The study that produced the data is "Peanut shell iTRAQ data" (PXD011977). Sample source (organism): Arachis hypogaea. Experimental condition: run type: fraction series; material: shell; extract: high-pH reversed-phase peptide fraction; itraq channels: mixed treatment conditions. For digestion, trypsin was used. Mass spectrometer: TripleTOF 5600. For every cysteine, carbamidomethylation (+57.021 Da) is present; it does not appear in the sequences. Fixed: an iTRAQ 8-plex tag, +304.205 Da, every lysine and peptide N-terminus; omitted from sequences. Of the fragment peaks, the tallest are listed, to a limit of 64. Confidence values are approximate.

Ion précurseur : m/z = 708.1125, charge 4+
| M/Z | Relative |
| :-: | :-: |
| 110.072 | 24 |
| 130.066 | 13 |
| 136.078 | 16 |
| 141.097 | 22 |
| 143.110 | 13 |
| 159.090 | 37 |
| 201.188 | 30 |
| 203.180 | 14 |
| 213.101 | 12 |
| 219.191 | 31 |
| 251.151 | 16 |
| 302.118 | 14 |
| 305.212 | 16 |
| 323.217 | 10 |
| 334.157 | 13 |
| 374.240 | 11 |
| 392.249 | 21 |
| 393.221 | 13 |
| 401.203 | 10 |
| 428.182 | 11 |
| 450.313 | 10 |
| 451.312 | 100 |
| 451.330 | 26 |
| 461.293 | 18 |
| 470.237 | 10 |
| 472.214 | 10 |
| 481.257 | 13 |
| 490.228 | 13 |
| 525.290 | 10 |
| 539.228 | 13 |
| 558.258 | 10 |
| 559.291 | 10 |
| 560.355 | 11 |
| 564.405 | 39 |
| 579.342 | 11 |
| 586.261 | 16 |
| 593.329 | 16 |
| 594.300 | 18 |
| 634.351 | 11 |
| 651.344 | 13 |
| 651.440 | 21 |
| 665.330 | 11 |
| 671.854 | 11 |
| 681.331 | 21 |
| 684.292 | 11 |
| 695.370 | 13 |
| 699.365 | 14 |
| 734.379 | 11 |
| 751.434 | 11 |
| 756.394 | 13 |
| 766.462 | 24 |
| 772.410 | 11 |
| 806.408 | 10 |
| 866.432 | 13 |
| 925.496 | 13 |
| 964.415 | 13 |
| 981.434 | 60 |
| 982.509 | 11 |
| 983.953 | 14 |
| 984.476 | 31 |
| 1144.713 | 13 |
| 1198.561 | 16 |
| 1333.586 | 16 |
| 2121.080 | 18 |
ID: SSNSWDPSYTHIGIDVN[+0.9840]SIK (very likely)
Modified residues: deamidation on N17 | Theoretical neutral mass: 2828.4442 Da | Bond coverage: 8 of 19 | Organism: Arachis hypogaea | Precursor neutral mass: 2828.421 Da | Residues whose order the peaks leave open: S2-N3, S4-W5, D6-Y9, T10-V16
Ions assigned: immonium H = 110.072 | immonium Y = 136.078 | immonium W = 159.090 | intact tag = 305.212 | b(1) = 392.249 | y(1) = 451.312 | y(2) = 564.405 | internal PSYTH = 586.261 | b(3) = 593.329 | y(3) = 651.440 | y(11)++ = 751.434 | y(4) = 766.462 | b(5) = 866.432 | b(6)-NH3 = 964.415 | y(15)++ = 982.509